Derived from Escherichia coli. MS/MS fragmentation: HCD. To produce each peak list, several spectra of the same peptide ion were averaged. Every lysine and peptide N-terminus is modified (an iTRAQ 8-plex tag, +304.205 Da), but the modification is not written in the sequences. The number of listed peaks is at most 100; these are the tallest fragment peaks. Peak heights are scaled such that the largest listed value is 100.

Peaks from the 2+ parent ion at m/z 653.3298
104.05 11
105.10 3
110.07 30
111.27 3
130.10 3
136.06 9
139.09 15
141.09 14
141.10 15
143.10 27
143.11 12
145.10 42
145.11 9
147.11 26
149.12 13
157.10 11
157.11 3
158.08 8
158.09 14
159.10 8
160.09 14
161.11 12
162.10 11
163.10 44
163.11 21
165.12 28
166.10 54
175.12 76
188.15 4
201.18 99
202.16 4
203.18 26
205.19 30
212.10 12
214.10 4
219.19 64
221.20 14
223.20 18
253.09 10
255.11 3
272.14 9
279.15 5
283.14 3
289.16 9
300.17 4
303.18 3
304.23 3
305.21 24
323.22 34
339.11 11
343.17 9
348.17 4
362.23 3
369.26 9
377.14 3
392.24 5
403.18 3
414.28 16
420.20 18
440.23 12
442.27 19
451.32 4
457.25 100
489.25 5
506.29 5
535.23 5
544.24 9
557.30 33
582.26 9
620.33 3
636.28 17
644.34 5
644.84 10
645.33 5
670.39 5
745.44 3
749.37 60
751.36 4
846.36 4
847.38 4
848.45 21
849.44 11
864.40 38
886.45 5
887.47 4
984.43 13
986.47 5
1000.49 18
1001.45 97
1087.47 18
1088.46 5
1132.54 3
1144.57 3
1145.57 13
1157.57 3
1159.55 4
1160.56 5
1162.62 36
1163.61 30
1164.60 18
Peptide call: HDISEMNR
Estimated probability: 0.99
Lower-ranked matches: none
Elemental formula: C46[13C]7H88N17[15N]O18S; Calculated mass: 1304.6450 Da; Order not shown by the fragments: S4-E5
Peaks accounted for: imm M at 104.05, imm H at 110.07, y1-H2O at 157.11, y1-NH3 at 158.09, y1 at 175.12, y2-NH3 at 272.14, y2 at 289.16, whole tag at 305.21, y3-NH3 at 403.18, a1 at 414.28, y3 at 420.20, b1 at 442.27, b2 at 557.30, y5 at 636.28, b3 at 670.39, y6 at 749.37, y7 at 864.40, b5 at 886.45